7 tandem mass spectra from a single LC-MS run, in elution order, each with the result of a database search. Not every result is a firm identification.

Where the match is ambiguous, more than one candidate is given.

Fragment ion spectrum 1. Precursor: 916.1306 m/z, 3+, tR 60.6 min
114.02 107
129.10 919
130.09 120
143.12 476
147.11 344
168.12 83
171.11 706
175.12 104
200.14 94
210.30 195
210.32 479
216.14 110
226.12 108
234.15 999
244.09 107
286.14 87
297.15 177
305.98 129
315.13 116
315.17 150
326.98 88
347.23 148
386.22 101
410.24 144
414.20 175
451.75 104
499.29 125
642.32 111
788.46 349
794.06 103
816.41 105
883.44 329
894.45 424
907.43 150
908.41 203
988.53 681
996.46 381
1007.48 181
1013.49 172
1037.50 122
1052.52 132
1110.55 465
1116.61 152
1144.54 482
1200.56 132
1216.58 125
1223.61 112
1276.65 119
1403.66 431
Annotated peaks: 147.11 -> y1, 234.15 -> y2, 347.23 -> y3, 788.46 -> y7, 988.53 -> y9, 1116.61 -> y10, 1276.65 -> y11, 1052.52 -> y18++, 1223.61 -> y21++, 171.11 -> b2, 414.20 -> b4, 642.32 -> b6, 1013.49 -> b9, 129.10 -> y1-H2O, 130.09 -> y1-NH3, 216.14 -> y2-H2O, 386.22 -> y7-NH3++, 996.46 -> b9-NH3, 143.12 -> a2, 200.14 -> int. KA, 244.09 -> int. EN, 315.13 -> int. AEN
Putative IDs: {"VAENIDNKEVLDEC[Carbamidomethyl]KAEAQELISK via the M+1 peak": 0.99}
Calculated monoisotopic mass: 2744.3538 Da
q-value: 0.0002
Protein: 2-methylserine hydroxymethyltransferase (glyA1, Q183S3)
Organism: Clostridioides difficile

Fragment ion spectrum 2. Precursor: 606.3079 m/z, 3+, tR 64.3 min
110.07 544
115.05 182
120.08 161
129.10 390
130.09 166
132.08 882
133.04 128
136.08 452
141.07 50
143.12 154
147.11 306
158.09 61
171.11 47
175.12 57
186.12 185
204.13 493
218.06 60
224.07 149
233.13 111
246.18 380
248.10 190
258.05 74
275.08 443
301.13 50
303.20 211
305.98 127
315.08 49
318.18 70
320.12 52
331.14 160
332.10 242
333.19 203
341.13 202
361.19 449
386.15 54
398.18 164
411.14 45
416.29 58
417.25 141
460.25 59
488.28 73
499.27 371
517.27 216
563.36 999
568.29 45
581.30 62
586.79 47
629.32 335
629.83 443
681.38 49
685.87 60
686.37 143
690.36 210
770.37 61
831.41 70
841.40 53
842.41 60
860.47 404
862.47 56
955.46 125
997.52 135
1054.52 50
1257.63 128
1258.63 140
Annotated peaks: 147.11 -> y1, 204.13 -> y2, 303.20 -> y3, 417.25 -> y4, 488.28 -> y5, 690.36 -> y7, 860.47 -> y9, 997.52 -> y10, 499.27 -> y10++, 629.32 -> y12++, 685.87 -> y13++, 275.08 -> b2, 332.10 -> b3, 955.46 -> b8, 129.10 -> y1-H2O, 130.09 -> y1-NH3, 186.12 -> y2-H2O, 258.05 -> b2-NH3, 315.08 -> b3-NH3, 143.12 -> int. GL-CO, 171.11 -> int. GL, 218.06 -> int. C[Carbamidomethyl]G, 331.14 -> int. C[Carbamidomethyl]GL, 398.18 -> int. PYH, 568.29 -> int. PYHGI, 110.07 -> immonium H, 133.04 -> immonium C(cam), 136.08 -> immonium Y, 629.83 -> y12++ iso1, 686.37 -> y13++ iso1
Putative IDs: {"NC[Carbamidomethyl]GLLPYHGIMAANVGK via the M+2 peak": 0.99}
Calculated monoisotopic mass: 1813.8967 Da
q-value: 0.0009
Protein: Muramoyltetrapeptide carboxypeptidase,S66 family (CD630_13990, Q18BR8)
Organism: Clostridioides difficile

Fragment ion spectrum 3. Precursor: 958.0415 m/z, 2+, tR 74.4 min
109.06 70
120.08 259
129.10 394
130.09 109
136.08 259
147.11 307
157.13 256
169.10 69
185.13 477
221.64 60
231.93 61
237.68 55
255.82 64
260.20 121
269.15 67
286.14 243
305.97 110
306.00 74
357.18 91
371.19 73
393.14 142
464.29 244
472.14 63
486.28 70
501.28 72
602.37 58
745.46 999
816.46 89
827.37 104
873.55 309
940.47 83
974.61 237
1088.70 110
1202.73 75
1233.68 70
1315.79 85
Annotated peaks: 147.11 -> y1, 260.20 -> y2, 464.29 -> y4, 745.46 -> y7, 873.55 -> y8, 974.61 -> y9, 1315.79 -> y12, 185.13 -> b2, 940.47 -> b9, 129.10 -> y1-H2O, 130.09 -> y1-NH3, 157.13 -> a2, 169.10 -> int. PA, 286.14 -> int. AVD, 357.18 -> int. AVDA, 120.08 -> immonium F
Putative IDs: {"IAVDAENNLTKPALGFIK via the M+1 peak": 0.99}
Calculated monoisotopic mass: 1913.0622 Da
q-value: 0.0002
Protein: Glycine--tRNA ligase beta subunit (glyS, Q182B8)
Organism: Clostridioides difficile

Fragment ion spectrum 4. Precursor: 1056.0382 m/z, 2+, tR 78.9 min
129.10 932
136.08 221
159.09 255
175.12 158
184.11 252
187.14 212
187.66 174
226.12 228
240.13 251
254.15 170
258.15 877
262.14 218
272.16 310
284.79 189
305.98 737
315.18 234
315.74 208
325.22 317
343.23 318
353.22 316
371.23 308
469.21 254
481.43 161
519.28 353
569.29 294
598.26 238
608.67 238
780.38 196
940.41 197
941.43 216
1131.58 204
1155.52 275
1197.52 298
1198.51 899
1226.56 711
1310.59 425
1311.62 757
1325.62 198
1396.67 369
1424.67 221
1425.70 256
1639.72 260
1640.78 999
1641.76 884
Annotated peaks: 262.14 -> y2, 519.28 -> y4, 780.38 -> y7, 940.41 -> y8, 1197.52 -> y10, 1310.59 -> y11, 258.15 -> b3, 371.23 -> b4, 240.13 -> b3-H2O, 353.22 -> b4-H2O, 1425.70 -> b14-H2O, 129.10 -> a2, 343.23 -> a4, 254.15 -> int. GTL-H2O, 272.16 -> int. GTL
Putative IDs: {"VGTLVSEIIEQC[Carbamidomethyl]GGFKEDK via the M+2 peak": 0.90}
Calculated monoisotopic mass: 2108.0460 Da
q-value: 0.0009
Protein: Ion-translocating oxidoreductase complex subunit C (rnfC, Q18AZ5)
Organism: Clostridioides difficile

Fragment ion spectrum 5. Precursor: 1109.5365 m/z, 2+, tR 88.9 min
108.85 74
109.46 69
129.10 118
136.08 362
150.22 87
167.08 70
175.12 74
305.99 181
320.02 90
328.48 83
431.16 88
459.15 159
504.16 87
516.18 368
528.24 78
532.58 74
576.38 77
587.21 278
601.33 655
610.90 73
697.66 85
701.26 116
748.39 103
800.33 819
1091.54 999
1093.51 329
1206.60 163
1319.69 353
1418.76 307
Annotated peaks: 601.33 -> y6, 748.39 -> y7, 1093.51 -> y10, 1206.60 -> y11, 1319.69 -> y12, 1418.76 -> y13, 459.15 -> b4, 516.18 -> b5, 587.21 -> b6, 701.26 -> b7, 800.33 -> b8, 129.10 -> y1-H2O, 431.16 -> a4
Putative IDs: {"C[Pyro-carbamidomethyl]SEVGANVVLITDEFPGKDGK": 0.70}

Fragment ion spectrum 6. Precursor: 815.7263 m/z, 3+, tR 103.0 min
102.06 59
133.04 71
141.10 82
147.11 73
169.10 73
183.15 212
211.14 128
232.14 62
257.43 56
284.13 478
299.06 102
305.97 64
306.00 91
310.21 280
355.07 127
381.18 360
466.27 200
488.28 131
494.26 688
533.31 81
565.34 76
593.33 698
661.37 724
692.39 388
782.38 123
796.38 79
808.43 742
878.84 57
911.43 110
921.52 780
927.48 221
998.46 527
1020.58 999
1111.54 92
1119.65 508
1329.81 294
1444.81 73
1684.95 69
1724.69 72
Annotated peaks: 147.11 -> y1, 488.28 -> y4, 782.38 -> y6, 911.43 -> y7, 998.46 -> y8, 1111.54 -> y9, 927.48 -> b9-H2O, 102.06 -> immonium E, 133.04 -> immonium C(cam)
Putative IDs: {"TTTQVEATIVEC[Carbamidomethyl]ISEYMNNLK via the M+1 peak": 0.90}
Calculated monoisotopic mass: 2443.1611 Da
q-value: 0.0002
Protein: Cobyric acid synthase (cobQ, Q180T4)
Organism: Clostridioides difficile

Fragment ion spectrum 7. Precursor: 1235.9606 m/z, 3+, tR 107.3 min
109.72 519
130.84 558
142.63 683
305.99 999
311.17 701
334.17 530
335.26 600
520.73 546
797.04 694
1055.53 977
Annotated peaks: 1055.53 -> y10, 311.17 -> b3
Putative IDs: {"VPNWVKDTVWYQIFPDRFANGDPSINPEGVDK via the M+2 peak": 0.35, "VPNWVKDTVWYQIFPDRFAN[Deamidated]GDPSINPEGVDK via the M+1 peak": 0.15}
A deamidated peptide is hard to tell from a heavier isotope of the unmodified one.

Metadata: The sample analysed here came from Clostridioides difficile 630. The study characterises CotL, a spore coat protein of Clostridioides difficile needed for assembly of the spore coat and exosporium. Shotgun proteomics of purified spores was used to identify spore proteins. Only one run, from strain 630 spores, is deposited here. Sample details: strain: 630; material: spores; extract: total spore proteins, urea 8 M. Proteins were digested with trypsin. Acquisition: HCD on Q Exactive HF.